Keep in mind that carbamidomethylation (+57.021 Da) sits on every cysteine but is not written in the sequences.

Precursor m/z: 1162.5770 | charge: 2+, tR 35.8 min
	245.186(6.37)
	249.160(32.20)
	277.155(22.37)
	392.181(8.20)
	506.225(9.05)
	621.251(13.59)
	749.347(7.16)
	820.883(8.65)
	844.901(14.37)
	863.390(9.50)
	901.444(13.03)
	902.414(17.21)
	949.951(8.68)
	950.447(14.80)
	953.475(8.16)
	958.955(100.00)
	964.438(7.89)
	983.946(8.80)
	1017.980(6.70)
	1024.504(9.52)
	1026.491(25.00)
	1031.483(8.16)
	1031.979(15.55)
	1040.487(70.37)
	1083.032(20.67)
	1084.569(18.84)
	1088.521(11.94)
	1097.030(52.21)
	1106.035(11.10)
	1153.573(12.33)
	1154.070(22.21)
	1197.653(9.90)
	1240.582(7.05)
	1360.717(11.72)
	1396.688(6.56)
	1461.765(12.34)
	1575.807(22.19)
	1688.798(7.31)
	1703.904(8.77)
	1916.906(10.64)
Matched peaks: 245.186: y2, 249.160: a2, 277.155: b2, 392.181: int(LDY), 506.225: b4, 621.251: b5, 749.347: b6, 844.901: b13(2+), 863.390: b7, 901.444: b14(2+), 949.951: b15-H2O(2+), 950.447: b15-NH3(2+), 958.955: b15(2+), 964.438: b8, 1024.504: y16(2+), 1031.483: b16-H2O(2+), 1031.979: b16-NH3(2+), 1040.487: b16(2+), 1084.569: y8, 1088.521: b17-NH3(2+), 1097.030: b17(2+), 1106.035: y17(2+), 1153.573: prec-H2O(2+), 1154.070: prec-NH3(2+), 1197.653: y9, 1240.582: b10, 1360.717: y10, 1396.688: b11, 1461.765: y11, 1575.807: y12, 1688.798: b13, 1703.904: y13, 1916.906: b15
ID: IYNDDKNTYIRYELDYIL (confidence 99%)
Explained intensity: 86%; Backbone bonds with an ion: 15 of 17; Stretches of unproven order: N3-D4, Y12-E13

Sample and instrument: The sample material stems from Homo sapiens. Conditions of this sample: strain: HEK293T; material: cells; treatment: MAGED2 R446C bait; genotype: MAGED2 R446C. The technique used to fragment the peptides was HCD.